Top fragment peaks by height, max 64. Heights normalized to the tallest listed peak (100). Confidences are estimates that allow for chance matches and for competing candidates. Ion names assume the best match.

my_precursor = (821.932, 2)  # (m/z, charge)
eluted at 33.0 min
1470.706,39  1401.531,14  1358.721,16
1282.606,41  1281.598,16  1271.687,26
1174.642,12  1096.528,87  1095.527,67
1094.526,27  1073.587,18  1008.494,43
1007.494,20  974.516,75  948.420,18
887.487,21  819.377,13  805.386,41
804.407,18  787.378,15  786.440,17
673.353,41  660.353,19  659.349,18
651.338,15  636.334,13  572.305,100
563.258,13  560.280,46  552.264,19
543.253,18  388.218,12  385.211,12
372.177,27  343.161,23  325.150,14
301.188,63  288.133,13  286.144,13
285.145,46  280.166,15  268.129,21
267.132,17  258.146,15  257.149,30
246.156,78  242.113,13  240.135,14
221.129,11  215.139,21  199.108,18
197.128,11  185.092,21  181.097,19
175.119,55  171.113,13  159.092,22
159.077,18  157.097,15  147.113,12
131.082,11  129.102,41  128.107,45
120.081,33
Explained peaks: 147.113: y1 +K, 301.188: y3 +PG, 388.218: y4 +S, 572.305: y6 +PS, 673.353: y7 +T, 786.440: y8 +L, 887.487: y9 +T, 974.516: y10 +S, 1073.587: y11 +V, 1174.642: y12 +T, 1271.687: y13 +P, 1358.721: y14 +S, 285.145: b2 +[+42.0106]-LE, 372.177: b3 +S, 129.102: y1-H2O, 385.211: y8-NH3 2+, 267.132: b2-H2O, 552.264: b5-H2O, 651.338: b6-H2O, 128.107: a1, 257.149: a2, 242.113: int(SPG)
Proposed peptides: {"[+42.0106]-LESPTVSTLTPSSPGK": "moderate"}
Measured neutral mass: 1641.849 Da

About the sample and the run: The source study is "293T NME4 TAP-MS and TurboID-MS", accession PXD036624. The sample was prepared from Homo sapiens. The sample: strain: HEK293T; material: cells; treatment: bait: NME4. Digestion enzyme: trypsin. The instrument was Q Exactive HF, and the fragmentation method was HCD.